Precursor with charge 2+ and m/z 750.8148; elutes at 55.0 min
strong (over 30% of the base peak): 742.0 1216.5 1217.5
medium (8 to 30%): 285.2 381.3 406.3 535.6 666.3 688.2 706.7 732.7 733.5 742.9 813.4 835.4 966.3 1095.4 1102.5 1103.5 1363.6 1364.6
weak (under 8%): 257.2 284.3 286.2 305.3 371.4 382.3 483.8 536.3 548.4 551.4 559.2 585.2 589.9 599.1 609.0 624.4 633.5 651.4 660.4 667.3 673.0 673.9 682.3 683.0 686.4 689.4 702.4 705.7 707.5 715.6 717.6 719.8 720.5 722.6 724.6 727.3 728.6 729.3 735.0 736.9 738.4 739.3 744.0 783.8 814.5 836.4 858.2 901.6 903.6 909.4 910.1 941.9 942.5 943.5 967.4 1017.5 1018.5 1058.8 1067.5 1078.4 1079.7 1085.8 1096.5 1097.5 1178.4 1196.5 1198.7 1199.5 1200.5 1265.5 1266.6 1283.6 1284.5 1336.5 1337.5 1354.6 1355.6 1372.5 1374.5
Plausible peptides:
- HFNC[Carbamidomethyl]EFMETSAK, probability 99%
Chemical formula: C64H93N17O21S2
Calculated monoisotopic mass: 1499.6173 Da
Cleavages seen: 11 of 11
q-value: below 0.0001
Peaks accounted for:
* 742.0 = prec-H2O^2
* 1216.5 = y10
* 1217.5 = y10+i
* 285.2 = b2
* 1102.5 = y9
* 1363.6 = y11
* 1364.6 = y11+i
* 1095.4 = b8
* 381.3 = b3-H2O
* 813.4 = y7
* 835.4 = b6
* 688.2 = b5
* 1103.5 = y9+i
* 406.3 = y4
* 966.3 = b7
* 666.3 = y6
* 942.5 = y8
* 257.2 = a2
* 682.3 = y11^2
* 1096.5 = b8+i
* 1354.6 = b11
* 1196.5 = b9
* 1355.6 = b11+i
* 1337.5 = b11-NH3
* 836.4 = b6+i
* 814.5 = y7+i
* 305.3 = y3
* 667.3 = y6+i
* 1336.5 = b11-H2O
* 1283.6 = b10
* 967.4 = b7+i
* 559.2 = b4
* 1265.5 = b10-H2O
* 1178.4 = b9-H2O
* 1284.5 = b10+i
* 660.4 = a5
* 1078.4 = b8-NH3

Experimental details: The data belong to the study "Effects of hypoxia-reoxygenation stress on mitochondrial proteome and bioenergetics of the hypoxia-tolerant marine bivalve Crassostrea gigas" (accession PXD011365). Taxon: Magallana gigas. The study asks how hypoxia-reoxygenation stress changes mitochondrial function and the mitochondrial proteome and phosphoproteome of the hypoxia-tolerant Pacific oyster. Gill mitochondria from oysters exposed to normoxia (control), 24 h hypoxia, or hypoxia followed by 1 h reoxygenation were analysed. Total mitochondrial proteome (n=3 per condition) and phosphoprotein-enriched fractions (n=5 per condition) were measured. The sample: material: gill mitochondria; extract: phosphoprotein-enriched mitochondrial proteins. The enzyme used for digestion was trypsin. These are CID spectra. Fragment m/z values are accurate only to about 0.5.